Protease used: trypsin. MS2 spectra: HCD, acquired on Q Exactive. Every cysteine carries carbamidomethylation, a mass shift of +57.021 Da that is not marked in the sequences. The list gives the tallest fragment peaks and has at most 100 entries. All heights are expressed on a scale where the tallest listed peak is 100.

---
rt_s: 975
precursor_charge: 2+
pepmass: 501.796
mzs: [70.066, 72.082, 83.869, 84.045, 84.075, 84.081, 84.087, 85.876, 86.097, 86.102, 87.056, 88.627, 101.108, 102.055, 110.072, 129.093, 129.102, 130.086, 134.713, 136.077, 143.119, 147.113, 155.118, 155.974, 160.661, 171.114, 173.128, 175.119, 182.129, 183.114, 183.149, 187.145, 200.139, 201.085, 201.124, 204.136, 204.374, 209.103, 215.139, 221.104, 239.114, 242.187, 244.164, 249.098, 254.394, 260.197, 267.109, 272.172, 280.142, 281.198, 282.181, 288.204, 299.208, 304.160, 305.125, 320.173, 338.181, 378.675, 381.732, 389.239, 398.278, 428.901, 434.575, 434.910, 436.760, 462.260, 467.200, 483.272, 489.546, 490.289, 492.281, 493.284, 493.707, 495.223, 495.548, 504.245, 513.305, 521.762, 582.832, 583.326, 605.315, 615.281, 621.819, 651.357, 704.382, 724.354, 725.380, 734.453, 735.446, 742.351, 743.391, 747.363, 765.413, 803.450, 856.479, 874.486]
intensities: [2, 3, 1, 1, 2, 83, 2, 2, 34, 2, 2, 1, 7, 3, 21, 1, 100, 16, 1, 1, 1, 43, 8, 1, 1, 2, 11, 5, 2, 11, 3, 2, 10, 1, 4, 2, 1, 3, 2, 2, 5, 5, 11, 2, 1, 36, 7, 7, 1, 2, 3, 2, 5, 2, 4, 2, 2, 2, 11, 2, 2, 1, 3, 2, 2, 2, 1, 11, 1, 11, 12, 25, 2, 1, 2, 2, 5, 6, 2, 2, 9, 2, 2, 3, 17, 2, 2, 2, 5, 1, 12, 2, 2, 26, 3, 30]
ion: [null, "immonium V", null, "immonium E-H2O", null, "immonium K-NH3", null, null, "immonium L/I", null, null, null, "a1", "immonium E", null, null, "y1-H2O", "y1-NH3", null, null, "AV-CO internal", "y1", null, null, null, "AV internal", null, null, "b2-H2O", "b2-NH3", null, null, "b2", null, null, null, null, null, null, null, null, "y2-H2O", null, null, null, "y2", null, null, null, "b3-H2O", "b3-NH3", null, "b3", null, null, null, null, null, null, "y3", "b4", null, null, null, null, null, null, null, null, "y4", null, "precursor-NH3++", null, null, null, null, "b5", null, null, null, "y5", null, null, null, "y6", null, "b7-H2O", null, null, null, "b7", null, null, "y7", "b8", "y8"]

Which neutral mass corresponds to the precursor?
1001.577 Da [(m/z − 1.00728) × 2].

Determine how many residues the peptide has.
9 amino acid residues.

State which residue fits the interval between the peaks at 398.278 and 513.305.
Here the gap is 115.027, a match for aspartate (D) with its residue mass of 115.027.

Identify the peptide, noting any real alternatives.
#1 KAVVDTEIK, 0.99

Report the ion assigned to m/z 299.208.
m/z 299.208 = b3; the first 3 residues (KAV), charge 1+.

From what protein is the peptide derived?
Apolipophorin (PSYICH_LOCUS3168, A0A9P0CET2), residues 1855 to 1863.